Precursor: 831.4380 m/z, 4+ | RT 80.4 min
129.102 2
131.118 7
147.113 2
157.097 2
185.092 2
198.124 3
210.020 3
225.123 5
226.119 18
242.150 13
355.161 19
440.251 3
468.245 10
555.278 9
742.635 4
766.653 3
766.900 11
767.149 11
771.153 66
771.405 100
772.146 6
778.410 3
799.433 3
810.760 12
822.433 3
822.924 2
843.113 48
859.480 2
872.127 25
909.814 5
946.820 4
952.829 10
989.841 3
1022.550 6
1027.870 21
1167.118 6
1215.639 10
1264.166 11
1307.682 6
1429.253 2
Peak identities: y1 +K 147.113 | y9 1022.550 | y21++ 1167.118 | y21+++ 778.410 | y22++ +P 1215.639 | y22+++ 810.760 | y23++ +P 1264.166 | y23+++ 843.113 | y24++ +S 1307.682 | y24+++ 872.127 | y25+++ +I 909.814 | y26+++ +E 952.829 | y28+++ +PQ 1027.870 | y28++++ 771.153 | b2 +LQ 242.150 | y1-H2O 129.102 | b2-NH3 225.123 | internal-PQE 355.161 | internal-PQEI 468.245 | internal-PQEIS 555.278 | y28++++ 13C 771.405
Sequence: LQPQEISPPPTANLDRSNDKVYENVTGLVK
Confidence: good, 90%
Mods: none
Elemental formula: C145H236N40O49
Theoretical neutral mass: 3321.7205 Da
Precursor mass error: +0.7 ppm
Backbone bonds with an ion: 9 of 29
Source protein: Focal adhesion kinase 1 (PTK2, Q05397)
Residues: 904-933
Protein's organism: Homo sapiens
Observed mass: 3321.723 Da
Stretches of unproven order: L1-Q2, P3-Q4, P10-V21, Y22-V29

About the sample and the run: Sample from Homo sapiens. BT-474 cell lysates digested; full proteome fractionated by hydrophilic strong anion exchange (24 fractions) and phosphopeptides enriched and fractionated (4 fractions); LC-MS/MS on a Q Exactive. The sample: material: cultured breast cancer cells. Protein digestion was performed with trypsin. Fragmentation mode: HCD.